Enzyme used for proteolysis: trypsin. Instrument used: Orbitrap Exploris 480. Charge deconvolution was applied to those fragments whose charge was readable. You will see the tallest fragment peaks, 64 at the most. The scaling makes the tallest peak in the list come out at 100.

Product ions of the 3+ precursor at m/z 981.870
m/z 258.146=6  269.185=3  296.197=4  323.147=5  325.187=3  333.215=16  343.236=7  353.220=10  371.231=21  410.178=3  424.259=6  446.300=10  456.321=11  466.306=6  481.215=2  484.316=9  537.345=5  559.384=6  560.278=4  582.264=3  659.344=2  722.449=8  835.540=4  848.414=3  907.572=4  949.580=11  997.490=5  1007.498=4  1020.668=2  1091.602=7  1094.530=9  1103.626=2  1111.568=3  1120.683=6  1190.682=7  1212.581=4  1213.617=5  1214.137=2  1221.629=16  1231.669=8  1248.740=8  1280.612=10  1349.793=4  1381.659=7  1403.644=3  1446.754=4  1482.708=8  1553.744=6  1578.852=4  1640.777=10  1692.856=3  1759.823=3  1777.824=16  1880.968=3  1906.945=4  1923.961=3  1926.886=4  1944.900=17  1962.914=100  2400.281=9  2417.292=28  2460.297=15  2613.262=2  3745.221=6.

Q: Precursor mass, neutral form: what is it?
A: First m/z − 1.00728, then × 3: 2942.588 Da.

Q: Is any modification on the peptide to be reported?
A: Yes. Mods: carbamidomethylation on C13 and carbamylation on K20.

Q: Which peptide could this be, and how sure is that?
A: ISLGLPVGAVINC[Carbamidomethyl]ADNTGAK[Carbamyl]NLYIISVK (0.90)

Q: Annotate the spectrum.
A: internal SLG = 258.146, b3-H2O+ = 296.197, internal PVGA = 325.187, y3+ = 333.215, a4+ = 343.236, b4-H2O+ = 353.220, b4+ = 371.231, internal PVGAV = 424.259, y4+ = 446.300, a5+ = 456.321, b5-H2O+ = 466.306, b5+ = 484.316, internal PVGAVI = 537.345, y5+ = 559.384, y6+ = 722.449, y7+ = 835.540, b10+ = 907.572, y8+ = 949.580, b11+ = 1020.668, b22++ = 1111.568, y9+ = 1120.683, y23-H2O++ = 1221.629, y11+ = 1248.740, y12+ = 1349.793, y14+ = 1578.852, y17-NH3+ = 1906.945, y17+ = 1923.961, y23+ = 2460.297

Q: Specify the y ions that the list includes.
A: y3, y4, y5, y6, y7, y8, y9, y11, y12, y14, y17 and y23.

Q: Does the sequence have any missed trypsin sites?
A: It has none.